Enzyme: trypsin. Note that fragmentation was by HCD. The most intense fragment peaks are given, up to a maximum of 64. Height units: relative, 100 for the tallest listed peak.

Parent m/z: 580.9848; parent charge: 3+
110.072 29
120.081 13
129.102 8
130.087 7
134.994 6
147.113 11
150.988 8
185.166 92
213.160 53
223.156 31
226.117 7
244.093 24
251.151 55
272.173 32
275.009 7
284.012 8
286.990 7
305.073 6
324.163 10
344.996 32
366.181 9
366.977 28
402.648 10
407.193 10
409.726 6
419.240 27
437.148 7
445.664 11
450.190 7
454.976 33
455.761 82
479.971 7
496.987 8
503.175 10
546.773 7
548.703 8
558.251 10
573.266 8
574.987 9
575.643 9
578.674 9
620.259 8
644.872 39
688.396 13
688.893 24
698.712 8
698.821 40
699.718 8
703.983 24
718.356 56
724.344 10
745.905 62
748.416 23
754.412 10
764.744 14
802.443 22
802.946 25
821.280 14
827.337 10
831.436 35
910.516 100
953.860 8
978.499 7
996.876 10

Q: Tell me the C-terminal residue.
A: K (lysine).

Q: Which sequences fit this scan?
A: HLDSPPAIPPRQPTSK (0.99)

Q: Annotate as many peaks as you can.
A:
m/z 147.113: y1
m/z 910.516: y8
m/z 455.761: y8 2+
m/z 644.872: y12 2+
m/z 688.396: y13 2+
m/z 745.905: y14 2+
m/z 802.443: y15 2+
m/z 251.151: b2
m/z 366.181: b3
m/z 324.163: b6 2+
m/z 718.356: b7
m/z 831.436: b8
m/z 754.412: b14 2+
m/z 129.102: y1-H2O
m/z 130.087: y1-NH3
m/z 223.156: a2
m/z 574.987: precursor-H2O 3+
m/z 110.072: imm H
m/z 802.946: y15 2+ M+1

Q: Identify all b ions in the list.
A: b2, b3, b6, b7, b8 and b14.

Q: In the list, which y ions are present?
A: y1, y8, y12, y13, y14 and y15.